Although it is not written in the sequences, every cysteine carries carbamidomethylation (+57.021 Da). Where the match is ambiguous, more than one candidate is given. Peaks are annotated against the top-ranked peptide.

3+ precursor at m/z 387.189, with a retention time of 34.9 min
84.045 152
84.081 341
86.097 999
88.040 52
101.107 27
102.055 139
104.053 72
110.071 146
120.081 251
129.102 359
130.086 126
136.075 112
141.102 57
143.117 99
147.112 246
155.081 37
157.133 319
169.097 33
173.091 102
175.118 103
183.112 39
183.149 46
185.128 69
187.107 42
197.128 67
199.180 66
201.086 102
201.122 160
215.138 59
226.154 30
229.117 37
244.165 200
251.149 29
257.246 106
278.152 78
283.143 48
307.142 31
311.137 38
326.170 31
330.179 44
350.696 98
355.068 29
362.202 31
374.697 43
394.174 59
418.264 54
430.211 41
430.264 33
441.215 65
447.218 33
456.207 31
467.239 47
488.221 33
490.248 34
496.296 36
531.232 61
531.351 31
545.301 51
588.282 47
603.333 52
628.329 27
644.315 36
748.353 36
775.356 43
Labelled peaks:
- 84.05: imm E-H2O
- 84.08: imm K-NH3
- 86.10: imm L/I
- 101.11: imm K
- 102.06: imm E
- 104.05: imm M
- 110.07: imm H
- 129.10: y1-H2O
- 130.09: y1-NH3
- 147.11: y1
- 157.13: a2
- 185.13: b2
- 307.14: y2
- 374.70: b7-H2O^2
- 394.17: y3
- 488.22: y8^2
- 531.23: y4
- 644.32: y5
- 775.36: y6
Interpretation: AIAEMLHSCK
Confidence: 0.90
Modifications: only the fixed ones
Molecular formula: C48H82N14O15S2
Intensity explained: 54%
Cleavages seen: 7 of 9
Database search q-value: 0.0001
Organism: Sparus aurata
Observed mass: 1158.545 Da
Order not fixed by the main ion series: A1-I2, A3-E4

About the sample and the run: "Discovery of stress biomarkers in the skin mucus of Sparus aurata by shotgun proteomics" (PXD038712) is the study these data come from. Sample origin: Sparus aurata. Sample conditions: material: skin mucus; treatment: hypoxia. Protein cleavage by trypsin. Source instrument: Q Exactive.